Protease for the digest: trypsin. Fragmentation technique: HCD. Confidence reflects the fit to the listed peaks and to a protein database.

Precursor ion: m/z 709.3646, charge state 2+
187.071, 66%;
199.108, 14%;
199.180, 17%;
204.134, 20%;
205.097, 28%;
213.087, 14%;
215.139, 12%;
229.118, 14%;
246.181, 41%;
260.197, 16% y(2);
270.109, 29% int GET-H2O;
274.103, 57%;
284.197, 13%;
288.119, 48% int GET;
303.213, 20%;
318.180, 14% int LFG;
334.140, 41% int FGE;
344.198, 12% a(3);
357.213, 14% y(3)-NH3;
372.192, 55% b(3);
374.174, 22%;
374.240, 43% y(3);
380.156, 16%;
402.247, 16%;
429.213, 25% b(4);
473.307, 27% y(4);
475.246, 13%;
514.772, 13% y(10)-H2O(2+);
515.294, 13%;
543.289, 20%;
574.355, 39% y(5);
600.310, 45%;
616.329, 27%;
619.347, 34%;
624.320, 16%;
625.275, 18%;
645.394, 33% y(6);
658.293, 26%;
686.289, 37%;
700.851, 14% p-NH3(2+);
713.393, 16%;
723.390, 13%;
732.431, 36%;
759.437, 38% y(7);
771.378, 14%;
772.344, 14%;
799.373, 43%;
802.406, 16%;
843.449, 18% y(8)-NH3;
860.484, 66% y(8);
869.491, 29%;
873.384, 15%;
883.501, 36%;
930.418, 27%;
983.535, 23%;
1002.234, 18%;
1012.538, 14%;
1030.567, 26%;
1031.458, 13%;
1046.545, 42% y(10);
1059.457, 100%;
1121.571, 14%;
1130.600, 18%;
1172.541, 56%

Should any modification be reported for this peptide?
Yes - cyclisation to pyroglutamate on the N-terminus.

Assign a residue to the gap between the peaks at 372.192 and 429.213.
The spacing comes out at 57.021. That corresponds to glycine (G), residue mass 57.021.

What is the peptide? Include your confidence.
{"(-17.03)-QLFGETNATVNLK": "strong, 90%"}
Probably mixed in: SGEIFGLLGPNGAGK, 2+, precursor 708.88. Ions: 204.134 [y(2)]; 274.103 [b(3)]; 543.289 [y(6)]; 600.310 [y(7)]; 713.393 [y(8)]; 883.501 [y(10)]; 1030.567 [y(11)]